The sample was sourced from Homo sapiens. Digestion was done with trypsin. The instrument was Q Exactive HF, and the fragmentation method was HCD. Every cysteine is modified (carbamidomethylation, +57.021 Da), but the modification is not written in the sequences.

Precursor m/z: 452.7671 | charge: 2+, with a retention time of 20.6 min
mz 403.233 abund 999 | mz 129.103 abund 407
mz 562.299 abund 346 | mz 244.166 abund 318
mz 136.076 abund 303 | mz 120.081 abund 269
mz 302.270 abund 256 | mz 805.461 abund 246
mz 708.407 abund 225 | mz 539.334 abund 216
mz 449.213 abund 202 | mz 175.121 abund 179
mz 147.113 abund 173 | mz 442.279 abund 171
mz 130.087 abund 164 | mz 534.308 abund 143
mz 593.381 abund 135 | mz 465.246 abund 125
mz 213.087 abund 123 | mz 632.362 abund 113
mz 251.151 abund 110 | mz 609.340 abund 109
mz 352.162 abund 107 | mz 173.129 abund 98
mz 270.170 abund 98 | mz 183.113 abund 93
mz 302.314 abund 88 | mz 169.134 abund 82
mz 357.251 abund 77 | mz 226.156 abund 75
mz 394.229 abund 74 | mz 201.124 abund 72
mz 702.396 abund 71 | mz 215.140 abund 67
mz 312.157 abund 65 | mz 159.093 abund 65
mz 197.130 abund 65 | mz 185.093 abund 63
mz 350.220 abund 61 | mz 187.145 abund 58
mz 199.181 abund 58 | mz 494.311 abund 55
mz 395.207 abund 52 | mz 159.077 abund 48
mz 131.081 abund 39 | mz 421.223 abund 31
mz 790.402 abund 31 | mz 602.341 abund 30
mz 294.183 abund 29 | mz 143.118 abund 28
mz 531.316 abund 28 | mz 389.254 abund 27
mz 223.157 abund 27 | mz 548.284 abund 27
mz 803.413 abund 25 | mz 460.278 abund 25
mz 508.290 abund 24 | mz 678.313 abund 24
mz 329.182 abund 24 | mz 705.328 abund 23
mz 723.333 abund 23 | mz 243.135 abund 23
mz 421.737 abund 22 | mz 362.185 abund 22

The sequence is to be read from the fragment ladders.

Charge 2+ and m/z 452.7671 put the neutral mass of the precursor at 903.520 Da.

Start at 19.018 (water plus a proton) and follow the y series from the C-terminus:
y1 147.113: +128.095 = K
y2 244.166: +97.053 = P
y3 357.251: +113.085 = L/I
y4 494.311: +137.060 = H
y5 593.381: +99.070 = V
y6 708.407: +115.026 = D
y7 805.461: +97.054 = P
Subtract the last y ion from the whole peptide (MH+): 99.07 = V

b-ion series, N-terminus onward, starting at 1.007 (a proton):
b2 197.130: +196.123 = a gap, perhaps P + V
b3 312.157: +115.027 = D
b5 548.284: +236.127 = a gap, perhaps H + V
Gap from the last b ion to MH+ - H2O: 338.23 = unidentified residues

The peptide comes out as VPDVHLPK, calculated mass 903.518 Da. The steps do not tell L from I, so the letters chosen there are not shown by the ladders.

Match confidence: very strong
Fragment matches: 147.113 = y(1), 244.166 = y(2), 357.251 = y(3), 494.311 = y(4), 593.381 = y(5), 708.407 = y(6), 805.461 = y(7), 403.233 = y(7) 2+, 197.130 = b(2), 312.157 = b(3), 548.284 = b(5), 129.103 = y(1)-H2O, 130.087 = y(1)-NH3, 226.156 = y(2)-H2O, 394.229 = y(7)-H2O 2+, 169.134 = a(2), 350.220 = internal VHL, 352.162 = internal DVH, 449.213 = internal PDVH, 465.246 = internal DVHL, 562.299 = internal PDVHL